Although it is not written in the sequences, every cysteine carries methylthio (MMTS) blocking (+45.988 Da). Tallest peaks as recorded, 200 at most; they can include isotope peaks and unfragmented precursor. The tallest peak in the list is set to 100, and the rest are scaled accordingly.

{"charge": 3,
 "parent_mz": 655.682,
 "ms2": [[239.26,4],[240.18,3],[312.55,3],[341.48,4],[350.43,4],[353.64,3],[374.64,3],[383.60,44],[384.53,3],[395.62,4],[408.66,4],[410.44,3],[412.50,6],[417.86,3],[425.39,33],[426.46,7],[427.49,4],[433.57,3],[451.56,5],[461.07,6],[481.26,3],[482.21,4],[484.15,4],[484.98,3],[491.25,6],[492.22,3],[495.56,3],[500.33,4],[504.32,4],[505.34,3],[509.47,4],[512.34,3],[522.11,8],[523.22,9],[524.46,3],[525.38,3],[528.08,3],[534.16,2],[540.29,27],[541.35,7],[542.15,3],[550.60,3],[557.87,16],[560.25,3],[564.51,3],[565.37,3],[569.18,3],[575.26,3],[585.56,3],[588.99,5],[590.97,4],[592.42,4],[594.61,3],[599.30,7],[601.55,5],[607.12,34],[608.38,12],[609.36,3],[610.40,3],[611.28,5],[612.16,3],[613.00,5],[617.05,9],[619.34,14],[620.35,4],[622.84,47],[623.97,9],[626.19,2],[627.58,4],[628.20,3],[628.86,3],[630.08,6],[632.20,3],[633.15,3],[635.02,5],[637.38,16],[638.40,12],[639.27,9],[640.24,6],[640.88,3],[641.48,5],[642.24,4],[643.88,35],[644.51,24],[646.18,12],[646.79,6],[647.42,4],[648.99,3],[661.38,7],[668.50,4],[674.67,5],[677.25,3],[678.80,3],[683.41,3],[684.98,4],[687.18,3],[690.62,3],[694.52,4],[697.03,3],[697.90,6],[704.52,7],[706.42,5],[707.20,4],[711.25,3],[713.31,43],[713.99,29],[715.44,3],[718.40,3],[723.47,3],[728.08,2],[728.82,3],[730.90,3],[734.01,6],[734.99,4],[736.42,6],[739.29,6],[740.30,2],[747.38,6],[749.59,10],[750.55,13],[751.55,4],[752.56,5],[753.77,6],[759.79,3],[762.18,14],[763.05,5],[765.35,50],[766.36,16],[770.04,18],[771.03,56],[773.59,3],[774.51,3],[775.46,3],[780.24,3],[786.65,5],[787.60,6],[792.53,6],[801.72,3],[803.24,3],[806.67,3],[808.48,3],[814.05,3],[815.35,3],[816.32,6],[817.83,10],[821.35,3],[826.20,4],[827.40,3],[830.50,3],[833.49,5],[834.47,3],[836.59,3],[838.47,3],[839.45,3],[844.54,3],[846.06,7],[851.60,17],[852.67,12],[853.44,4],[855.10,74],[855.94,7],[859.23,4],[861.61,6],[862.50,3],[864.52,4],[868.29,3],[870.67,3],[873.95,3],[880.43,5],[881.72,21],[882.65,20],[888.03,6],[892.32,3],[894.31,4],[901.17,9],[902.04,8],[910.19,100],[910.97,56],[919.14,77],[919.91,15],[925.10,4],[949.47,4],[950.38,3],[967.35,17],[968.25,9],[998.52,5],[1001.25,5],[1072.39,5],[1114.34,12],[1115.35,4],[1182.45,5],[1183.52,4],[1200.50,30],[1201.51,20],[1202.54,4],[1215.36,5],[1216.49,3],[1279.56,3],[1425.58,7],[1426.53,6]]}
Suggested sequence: KQGLLPLTFSDPKDYDK (99%)
Modifications: none; Chemical formula: C90H141N21O28; Bonds covered: 11 of 16; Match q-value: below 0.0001; Measured neutral mass: 1964.024 Da; Stretches of unproven order: G3-L4, L5-P6, P12-D14, Y15-D16
Marked peaks:
383.60 → y6 2+
425.39 → y3
523.22 → y4-NH3 or b5-NH3
540.29 → y4 or b5
557.87 → y9 2+
607.12 → b16 3+
608.38 → y10 2+
619.34 → b6-H2O
637.38 → b6
713.31 → y12 2+ or b13 2+
750.55 → b7
751.55 → b7 M+1
762.18 → b14-H2O 2+
765.35 → y6
766.36 → y6 M+1
770.04 → y13 2+
771.03 → b14 2+
851.60 → b8
855.10 → y15 2+
880.43 → y7
901.17 → b16-H2O 2+
910.19 → b16 2+
919.14 → y16 2+
967.35 → y8
968.25 → y8 M+1
998.52 → b9
1114.34 → y9
1115.35 → y9 M+1
1200.50 → b11
1201.51 → b11 M+1

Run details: Organism(s): Bemisia tabaci. Conditions of this sample: material: whole adult insects; medium: cotton seedlings. Protease used: trypsin. Data were collected on LTQ Orbitrap Velos. Fragment m/z values are accurate only to about 0.5.